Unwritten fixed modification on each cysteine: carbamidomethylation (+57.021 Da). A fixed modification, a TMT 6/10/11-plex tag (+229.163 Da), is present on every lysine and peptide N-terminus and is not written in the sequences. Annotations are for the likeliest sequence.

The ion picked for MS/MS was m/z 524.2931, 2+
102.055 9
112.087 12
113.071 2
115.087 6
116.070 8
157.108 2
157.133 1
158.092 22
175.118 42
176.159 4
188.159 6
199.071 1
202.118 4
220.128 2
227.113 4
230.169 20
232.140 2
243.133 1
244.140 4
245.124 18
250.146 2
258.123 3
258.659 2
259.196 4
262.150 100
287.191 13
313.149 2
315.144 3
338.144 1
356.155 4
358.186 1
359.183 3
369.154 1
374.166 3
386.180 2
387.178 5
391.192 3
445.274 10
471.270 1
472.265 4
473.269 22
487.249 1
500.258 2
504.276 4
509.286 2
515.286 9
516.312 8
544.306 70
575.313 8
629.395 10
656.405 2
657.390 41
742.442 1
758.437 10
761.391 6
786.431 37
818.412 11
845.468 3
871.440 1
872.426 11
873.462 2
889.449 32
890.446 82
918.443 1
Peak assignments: 102.055 immonium E; 112.087 immonium R-NH3; 157.108 y_1-H2O; 158.092 y_1-NH3; 175.118 y_1; 230.169 intact tag; 243.133 IE internal; 244.140 y_2-H2O; 245.124 y_2-NH3; 258.123 WA internal; 259.196 a_1; 262.150 y_2; 287.191 b_1; 374.166 y_3-NH3; 391.192 y_3; 445.274 a_2; 473.269 b_2; 487.249 y_4-NH3; 504.276 y_4; 515.286 p-H2O²⁺; 516.312 a_3; 544.306 b_3; 575.313 y_5; 629.395 a_4; 657.390 b_4; 758.437 a_5; 761.391 y_6; 786.431 b_5; 845.468 a_6; 873.462 b_6
Best candidate: GWAIESR [0.99]
Formula: C44[13C]4H75N12[15N]O13
Matched intensity: 70%
Bonds covered: 6 of 6
Taxon: Nematostella vectensis
Measured neutral mass: 1046.572 Da

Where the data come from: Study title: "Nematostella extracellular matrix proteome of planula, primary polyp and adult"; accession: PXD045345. The sample was taken from Nematostella vectensis. Experimental condition: material: decellularized mesoglea (extracellular matrix). Peptides were produced with trypsin as the protease. Instrument = Q Exactive.